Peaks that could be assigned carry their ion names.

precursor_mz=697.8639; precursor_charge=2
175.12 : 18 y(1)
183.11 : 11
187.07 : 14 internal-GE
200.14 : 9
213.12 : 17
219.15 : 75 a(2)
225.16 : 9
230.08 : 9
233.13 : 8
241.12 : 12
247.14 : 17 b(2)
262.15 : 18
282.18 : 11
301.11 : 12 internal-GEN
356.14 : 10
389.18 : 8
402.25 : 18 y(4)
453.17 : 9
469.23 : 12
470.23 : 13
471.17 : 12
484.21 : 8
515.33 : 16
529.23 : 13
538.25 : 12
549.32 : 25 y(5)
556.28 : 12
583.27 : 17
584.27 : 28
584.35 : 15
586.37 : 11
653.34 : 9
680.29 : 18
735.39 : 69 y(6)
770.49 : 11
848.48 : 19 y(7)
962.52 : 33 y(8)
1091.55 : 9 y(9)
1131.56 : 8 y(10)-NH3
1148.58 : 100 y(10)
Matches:
* FVGENIWFGGLR | 0.99
Mods: none
Mass error: -0.7 ppm
Cleavages seen: 8 of 11
Order taken from the database: F1-V2, G9-L11

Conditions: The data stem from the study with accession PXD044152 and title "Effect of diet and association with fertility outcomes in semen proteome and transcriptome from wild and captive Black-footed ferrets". Taxon: Mustela nigripes. Sample conditions: material: semen (pooled by diet group); method: C18 nanoLC 60 min, Orbitrap Exploris 480, data-dependent acquisition. Cleavage enzyme: trypsin.